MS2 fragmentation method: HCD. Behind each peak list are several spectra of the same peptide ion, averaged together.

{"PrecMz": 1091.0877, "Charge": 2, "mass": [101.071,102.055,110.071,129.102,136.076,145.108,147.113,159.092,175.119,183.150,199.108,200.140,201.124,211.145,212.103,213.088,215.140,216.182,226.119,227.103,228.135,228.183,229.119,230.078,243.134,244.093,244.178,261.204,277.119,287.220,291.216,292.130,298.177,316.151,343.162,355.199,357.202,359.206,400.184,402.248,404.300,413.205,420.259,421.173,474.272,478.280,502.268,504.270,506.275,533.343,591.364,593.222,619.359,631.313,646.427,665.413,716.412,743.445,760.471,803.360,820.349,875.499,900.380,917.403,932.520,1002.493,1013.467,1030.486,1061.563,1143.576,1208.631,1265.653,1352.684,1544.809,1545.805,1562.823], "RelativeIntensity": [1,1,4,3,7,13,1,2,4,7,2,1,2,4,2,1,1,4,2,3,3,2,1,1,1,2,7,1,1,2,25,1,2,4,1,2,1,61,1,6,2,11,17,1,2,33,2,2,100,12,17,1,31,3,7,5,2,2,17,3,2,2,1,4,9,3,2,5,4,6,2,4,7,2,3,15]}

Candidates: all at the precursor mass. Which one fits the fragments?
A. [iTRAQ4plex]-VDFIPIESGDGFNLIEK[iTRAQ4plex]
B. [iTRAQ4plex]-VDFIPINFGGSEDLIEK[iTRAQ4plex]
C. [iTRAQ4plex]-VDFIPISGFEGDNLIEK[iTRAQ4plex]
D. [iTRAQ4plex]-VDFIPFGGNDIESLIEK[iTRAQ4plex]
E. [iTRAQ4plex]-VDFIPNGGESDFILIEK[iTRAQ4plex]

C ([iTRAQ4plex]-VDFIPISGFEGDNLIEK[iTRAQ4plex]).

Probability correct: 99%
Marked peaks: 102.055 is imm E, 145.108 is tag ion, 183.150 is int IP-CO, 200.140 is int NL-CO, 201.124 is int IS, 211.145 is int IP, 215.140 is int IE-CO, 216.182 is a(1), 228.135 is int NL, 230.078 is int DN, 243.134 is int IE, 244.178 is b(1), 277.119 is int FE, 291.216 is y(1), 292.130 is int SGF, 298.177 is int PIS, 343.162 is int DNL, 355.199 is int PISG, 359.206 is b(2), 400.184 is int GDNL, 402.248 is y(2)-H2O, 420.259 is y(2), 421.173 is int SGFE, 478.280 is a(3), 502.268 is int PISGF, 506.275 is b(3), 533.343 is y(3), 591.364 is a(4), 619.359 is b(4), 631.313 is int PISGFE, 646.427 is y(4), 716.412 is b(5), 743.445 is y(5)-NH3, 760.471 is y(5), 875.499 is y(6), 932.520 is y(7), 1061.563 is y(8), 1208.631 is y(9), 1265.653 is y(10), 1352.684 is y(11), 1544.809 is y(13)-H2O, 1545.805 is y(13)-NH3, 1562.823 is y(13)